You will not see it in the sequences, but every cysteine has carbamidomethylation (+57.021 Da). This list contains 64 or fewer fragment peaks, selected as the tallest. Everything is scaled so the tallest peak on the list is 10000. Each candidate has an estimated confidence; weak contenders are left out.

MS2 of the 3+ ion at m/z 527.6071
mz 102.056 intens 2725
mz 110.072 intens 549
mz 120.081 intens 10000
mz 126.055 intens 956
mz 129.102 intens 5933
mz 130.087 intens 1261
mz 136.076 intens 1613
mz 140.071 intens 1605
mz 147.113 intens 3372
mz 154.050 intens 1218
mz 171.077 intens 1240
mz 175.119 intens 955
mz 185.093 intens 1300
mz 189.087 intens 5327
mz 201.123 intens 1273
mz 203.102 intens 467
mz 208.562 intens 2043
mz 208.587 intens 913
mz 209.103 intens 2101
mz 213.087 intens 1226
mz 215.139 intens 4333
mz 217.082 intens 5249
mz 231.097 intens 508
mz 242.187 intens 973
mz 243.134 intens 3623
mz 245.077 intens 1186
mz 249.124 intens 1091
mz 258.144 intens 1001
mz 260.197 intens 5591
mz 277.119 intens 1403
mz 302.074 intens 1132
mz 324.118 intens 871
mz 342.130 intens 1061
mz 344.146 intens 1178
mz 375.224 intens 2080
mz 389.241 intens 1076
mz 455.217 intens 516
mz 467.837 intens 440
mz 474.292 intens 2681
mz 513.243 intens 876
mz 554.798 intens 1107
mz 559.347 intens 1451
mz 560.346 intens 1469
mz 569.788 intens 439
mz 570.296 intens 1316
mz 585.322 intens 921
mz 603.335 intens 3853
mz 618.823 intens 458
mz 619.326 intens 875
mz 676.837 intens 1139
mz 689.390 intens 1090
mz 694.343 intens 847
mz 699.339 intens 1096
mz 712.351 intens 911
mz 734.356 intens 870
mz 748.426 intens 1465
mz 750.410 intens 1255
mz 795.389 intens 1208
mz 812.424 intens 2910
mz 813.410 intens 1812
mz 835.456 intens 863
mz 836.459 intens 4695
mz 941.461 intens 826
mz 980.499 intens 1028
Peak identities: 147.11 y1 +K | 260.20 y2 +L | 375.22 y3 +D | 474.29 y4 +V | 603.34 y5 +E | 750.41 y6 +F | 980.50 y8 +ET | 554.80 y9²⁺ +K | 231.10 b2 +ET | 129.10 y1-H2O | 130.09 y1-NH3 | 242.19 y2-H2O | 585.32 y5-H2O | 213.09 b2-H2O | 342.13 b3-H2O | 455.22 b4-H2O | 712.35 b6-H2O | 102.06 a1 | 203.10 a2 | 344.15 EVD internal | 120.08 imm(F)
Suggested sequence: ETELKETFEVDLK
Confidence: 99%
PTMs: none
Chemical formula: C70H113N15O26
Calculated mass: 1579.7981 Da
Explained intensity: 42%
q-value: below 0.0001
Order taken from the database: E1-T2, E3-L4, E6-T7
Probably mixed in: LELELM[+15.9949]YK (2+), giving 243.13 b2 | 570.30 y4 | 699.34 y5 | 812.42 y6 | 941.46 y7

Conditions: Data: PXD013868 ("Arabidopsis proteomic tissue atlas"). Sampled organism(s): Arabidopsis thaliana. Sample conditions: strain: Columbia-0; genotype: wild type. Proteins were proteolysed with trypsin. Instrument and fragmentation method: Q Exactive HF, HCD.